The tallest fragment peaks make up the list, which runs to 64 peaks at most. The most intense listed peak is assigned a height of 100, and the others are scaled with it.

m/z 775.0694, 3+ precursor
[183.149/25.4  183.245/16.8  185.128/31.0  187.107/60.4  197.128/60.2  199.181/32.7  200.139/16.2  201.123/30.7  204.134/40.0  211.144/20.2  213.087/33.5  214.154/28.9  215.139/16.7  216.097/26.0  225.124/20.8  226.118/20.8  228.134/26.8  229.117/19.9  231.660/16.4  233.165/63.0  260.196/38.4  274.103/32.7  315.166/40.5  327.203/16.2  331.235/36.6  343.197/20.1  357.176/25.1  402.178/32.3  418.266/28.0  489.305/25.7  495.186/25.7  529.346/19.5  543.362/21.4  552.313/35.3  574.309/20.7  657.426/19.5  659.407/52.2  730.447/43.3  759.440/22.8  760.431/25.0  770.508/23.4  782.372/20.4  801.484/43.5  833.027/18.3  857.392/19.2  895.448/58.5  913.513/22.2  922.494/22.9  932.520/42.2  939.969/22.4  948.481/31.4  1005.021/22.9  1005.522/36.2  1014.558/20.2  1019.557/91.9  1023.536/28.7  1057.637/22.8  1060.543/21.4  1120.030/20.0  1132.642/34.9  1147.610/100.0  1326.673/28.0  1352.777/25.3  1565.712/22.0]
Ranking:
#1 SVQLDENNASAHTWLAAALALK (90%)
Calculated mass: 2322.1968 Da
Backbone bonds with an ion: 9 of 21
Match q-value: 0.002
Taxon: Chlorobaculum tepidum
Stretches of unproven order: S1-V2, D5-A9, S10-H12, T13-W14, A16-L19, L21-K22
Identified fragments: {"187.107": "b(2)", "315.166": "b(3)", "260.196": "y(2)", "331.235": "y(3)", "1005.522": "y(19)++ isotope", "948.481": "y(18)++", "1352.777": "y(13)", "770.508": "y(8)", "1005.021": "y(19)++", "1057.637": "y(10)", "939.969": "y(18)-NH3++", "1060.543": "y(20)-NH3++", "657.426": "y(7)"}
Likely co-fragmented peptide: FIQTGIAEANM[Oxidation]ISMAAGLATIGK, charge 3, m/z 775.40; its peaks: y(2) 204.134, y(4) 418.266, y(5) 489.305, y(7) 659.407, y(8) 730.447, y(9) 801.484, y(10) 932.520, y(11) 1019.557, y(12) 1132.642

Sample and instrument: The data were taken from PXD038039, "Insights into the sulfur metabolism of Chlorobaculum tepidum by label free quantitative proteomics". The sample was prepared from Chlorobaculum tepidum TLS. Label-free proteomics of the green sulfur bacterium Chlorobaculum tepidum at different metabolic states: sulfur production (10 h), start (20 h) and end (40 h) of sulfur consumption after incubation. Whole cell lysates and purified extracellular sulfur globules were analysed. The sample: material: whole cell lysate; time: 20 hours post incubation. Cleaved with trypsin. Method used for fragmentation: HCD.